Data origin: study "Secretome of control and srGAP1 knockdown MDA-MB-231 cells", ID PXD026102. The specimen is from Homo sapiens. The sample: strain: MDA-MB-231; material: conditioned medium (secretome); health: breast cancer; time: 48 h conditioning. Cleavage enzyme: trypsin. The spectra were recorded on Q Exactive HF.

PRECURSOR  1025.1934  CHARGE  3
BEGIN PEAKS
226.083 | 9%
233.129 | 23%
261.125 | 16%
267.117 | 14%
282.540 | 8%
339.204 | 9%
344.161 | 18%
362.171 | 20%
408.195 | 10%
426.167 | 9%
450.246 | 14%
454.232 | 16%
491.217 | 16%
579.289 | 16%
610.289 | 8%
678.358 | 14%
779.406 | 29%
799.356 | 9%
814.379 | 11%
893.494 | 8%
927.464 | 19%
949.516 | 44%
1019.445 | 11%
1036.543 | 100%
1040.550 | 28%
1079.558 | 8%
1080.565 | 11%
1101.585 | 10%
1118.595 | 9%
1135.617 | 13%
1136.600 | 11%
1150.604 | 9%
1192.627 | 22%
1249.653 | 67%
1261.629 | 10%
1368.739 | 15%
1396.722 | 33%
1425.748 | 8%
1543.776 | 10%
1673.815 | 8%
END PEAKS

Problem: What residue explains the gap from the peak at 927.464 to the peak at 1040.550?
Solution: A residue mass of 113.084, that of leucine or isoleucine (L/I), matches the observed gap of 113.086.

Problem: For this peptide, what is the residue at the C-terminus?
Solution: R (arginine).

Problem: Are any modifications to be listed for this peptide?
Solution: The answer is no.

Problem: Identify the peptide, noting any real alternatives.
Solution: LDKYMYLLPYTEFFGGVSGLTVEQFR
Estimated confidence: probable, 90%

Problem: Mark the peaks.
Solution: {"233.129": "int(PY-28)", "261.125": "int(PY)", "339.204": "b3-18", "344.161": "int(PYT-18)", "362.171": "int(PYT)", "408.195": "int(MYL)", "450.246": "y3", "491.217": "int(PYTE)", "579.289": "y4", "678.358": "y5", "779.406": "y6", "814.379": "b6", "927.464": "b7", "949.516": "y8", "1036.543": "y9", "1040.550": "b8", "1135.617": "y10", "1192.627": "y11", "1249.653": "y12", "1396.722": "y13"}

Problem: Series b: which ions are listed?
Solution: b6, b7 and b8.